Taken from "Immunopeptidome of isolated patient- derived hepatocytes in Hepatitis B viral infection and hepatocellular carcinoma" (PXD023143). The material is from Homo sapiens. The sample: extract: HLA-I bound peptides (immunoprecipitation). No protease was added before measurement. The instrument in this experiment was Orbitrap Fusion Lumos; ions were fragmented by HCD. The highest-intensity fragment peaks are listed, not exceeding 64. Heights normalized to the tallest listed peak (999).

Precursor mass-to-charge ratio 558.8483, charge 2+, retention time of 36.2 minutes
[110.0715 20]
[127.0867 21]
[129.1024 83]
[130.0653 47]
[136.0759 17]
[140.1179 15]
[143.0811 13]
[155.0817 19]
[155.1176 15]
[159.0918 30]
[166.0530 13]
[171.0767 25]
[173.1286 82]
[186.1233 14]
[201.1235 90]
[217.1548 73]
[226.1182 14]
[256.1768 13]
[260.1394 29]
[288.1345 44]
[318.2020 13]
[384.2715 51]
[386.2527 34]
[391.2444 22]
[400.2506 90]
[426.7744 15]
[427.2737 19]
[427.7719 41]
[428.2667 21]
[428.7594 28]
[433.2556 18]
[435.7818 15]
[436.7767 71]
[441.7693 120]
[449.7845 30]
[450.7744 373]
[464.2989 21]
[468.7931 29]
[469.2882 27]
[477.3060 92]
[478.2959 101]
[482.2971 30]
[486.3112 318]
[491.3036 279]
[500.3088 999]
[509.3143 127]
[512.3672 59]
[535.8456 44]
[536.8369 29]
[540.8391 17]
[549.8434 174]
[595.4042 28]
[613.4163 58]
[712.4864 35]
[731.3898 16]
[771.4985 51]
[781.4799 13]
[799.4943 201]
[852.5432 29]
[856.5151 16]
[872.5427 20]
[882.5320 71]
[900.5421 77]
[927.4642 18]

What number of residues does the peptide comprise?
Number of residues: 9.

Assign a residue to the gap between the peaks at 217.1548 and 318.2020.
Peak-to-peak difference 101.0472; matches threonine (T), residue mass 101.0477.

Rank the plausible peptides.
RVKKTWTVV, 99%

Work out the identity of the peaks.
m/z 159.0918: immonium W
m/z 173.1286: internal TV-CO
m/z 201.1235: internal TV
m/z 217.1548: y2
m/z 256.1768: b2
m/z 260.1394: internal TW-CO
m/z 288.1345: internal TW
m/z 318.2020: y3
m/z 384.2715: b3
m/z 391.2444: b6-H2O++
m/z 400.2506: b6++
m/z 441.7693: b7-H2O++
m/z 450.7744: b7++
m/z 491.3036: b8-H2O++
m/z 500.3088: b8++
m/z 512.3672: b4
m/z 549.8434: prec-H2O++
m/z 595.4042: b5-H2O
m/z 613.4163: b5
m/z 771.4985: a6
m/z 781.4799: b6-H2O
m/z 799.4943: b6
m/z 872.5427: a7
m/z 882.5320: b7-H2O
m/z 900.5421: b7

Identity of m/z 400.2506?
m/z 400.2506 = b6++; the first 6 residues (RVKKTW), charge 2+.

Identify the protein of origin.
X-ray repair cross-complementing protein 5 (XRCC5, P13010), residues 271 to 279.

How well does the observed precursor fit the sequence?
Calculated m/z 558.8480 implies an error of +0.5 ppm.